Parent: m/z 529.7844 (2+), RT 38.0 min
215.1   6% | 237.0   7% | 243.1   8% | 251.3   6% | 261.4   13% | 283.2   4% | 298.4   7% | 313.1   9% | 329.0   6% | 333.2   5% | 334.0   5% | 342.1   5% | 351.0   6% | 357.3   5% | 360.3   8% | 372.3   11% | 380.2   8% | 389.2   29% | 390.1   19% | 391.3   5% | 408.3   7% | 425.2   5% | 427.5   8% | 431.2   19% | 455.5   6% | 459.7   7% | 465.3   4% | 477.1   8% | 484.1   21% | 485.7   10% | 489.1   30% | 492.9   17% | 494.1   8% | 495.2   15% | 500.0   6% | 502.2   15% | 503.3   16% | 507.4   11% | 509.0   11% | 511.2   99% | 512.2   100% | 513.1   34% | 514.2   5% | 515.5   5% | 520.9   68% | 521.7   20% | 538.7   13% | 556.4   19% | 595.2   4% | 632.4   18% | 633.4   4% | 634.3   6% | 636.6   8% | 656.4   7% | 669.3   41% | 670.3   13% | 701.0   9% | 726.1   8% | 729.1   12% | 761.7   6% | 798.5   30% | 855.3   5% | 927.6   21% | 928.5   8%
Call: ALIEELEEL, low, 50% / ALLEELEEL, low, 50%
Measured neutral mass: 1057.554 Da
Annotation, assuming the first:
243.1: y_2-H2O
261.4: y_2
298.4: b_3
372.3: y_3-H2O
427.5: b_4
503.3: y_4
520.9: precursor-H2O++
556.4: b_5
632.4: y_5
633.4: y_5 M+1
669.3: b_6
670.3: b_6 M+1
798.5: b_7
927.6: b_8
928.5: b_8 M+1

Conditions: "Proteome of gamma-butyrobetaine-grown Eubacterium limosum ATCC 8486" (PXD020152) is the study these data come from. Origin (species): Eubacterium limosum. Experimental condition: strain: ATCC 8486; genome: CP019962.1; material: cells; treatment: gamma-butyrobetaine as growth substrate; dose: 50 mM; medium: defined anaerobic low salt medium. Digestion: trypsin. Instrument: Orbitrap Fusion. Expect fragment mass errors of up to 0.5 m/z.